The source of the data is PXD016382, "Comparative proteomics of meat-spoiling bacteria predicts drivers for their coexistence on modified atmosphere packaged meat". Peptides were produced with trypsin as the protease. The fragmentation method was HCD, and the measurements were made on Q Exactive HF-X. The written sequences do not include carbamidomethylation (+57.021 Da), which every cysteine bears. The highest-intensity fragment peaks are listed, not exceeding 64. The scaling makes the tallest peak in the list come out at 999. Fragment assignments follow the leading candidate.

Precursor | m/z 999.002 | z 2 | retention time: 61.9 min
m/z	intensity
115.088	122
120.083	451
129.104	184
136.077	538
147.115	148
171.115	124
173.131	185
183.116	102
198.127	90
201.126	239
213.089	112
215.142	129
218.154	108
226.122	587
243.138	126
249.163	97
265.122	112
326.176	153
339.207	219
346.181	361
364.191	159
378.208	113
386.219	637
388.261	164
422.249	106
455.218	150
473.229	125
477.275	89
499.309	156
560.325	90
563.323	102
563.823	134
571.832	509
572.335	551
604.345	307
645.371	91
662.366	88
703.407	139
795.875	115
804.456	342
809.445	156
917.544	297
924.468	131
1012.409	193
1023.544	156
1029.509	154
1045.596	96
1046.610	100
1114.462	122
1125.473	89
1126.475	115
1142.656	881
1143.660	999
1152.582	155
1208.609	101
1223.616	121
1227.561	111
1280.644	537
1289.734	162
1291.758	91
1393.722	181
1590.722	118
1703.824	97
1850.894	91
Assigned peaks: y3 +PNR 386.219 | y4 +I 499.309 | y5 +Y 662.366 | y6 +F 809.445 | y7 +D 924.468 | y8 +V 1023.544 | y9 +E 1152.582 | y10 +A 1223.616 | y11 +G 1280.644 | y12 +L 1393.722 | b4 473.229 | y16-NH3 1850.894 | b2-H2O 213.089 | b3-H2O 326.176 | b4-H2O 455.218 | Imm-F 120.083 | Imm-Y 136.077
Match: ETLEMLGAEVDFYIPNR
Reliability: secure, 99%
Also possible: n/a
Modified residues: none
Formula: C89H137N21O29S
Theoretical neutral mass: 1995.9612 Da
Intensity explained: 29%
Bond coverage: 11 of 16
Protein match: Single-stranded-DNA-specific exonuclease RecJ (recJ, A0AAW9JRD0)
Measured neutral mass: 1995.989 Da
Order not shown by the fragments: E1-E4, P15-R17
Apparently also in the isolation window: VTYLTPNEHEFEELFPQLTVSEGLAK, charge 3, m/z 997.85; its peaks: y1 147.115 | b2 201.126 | y2 218.154 | b3 364.191 | y4 388.261 | b4 477.275 | y7 703.407 | y8 804.456 | y9 917.544 | y10 1045.596 | y11 1142.656 | y12 1289.734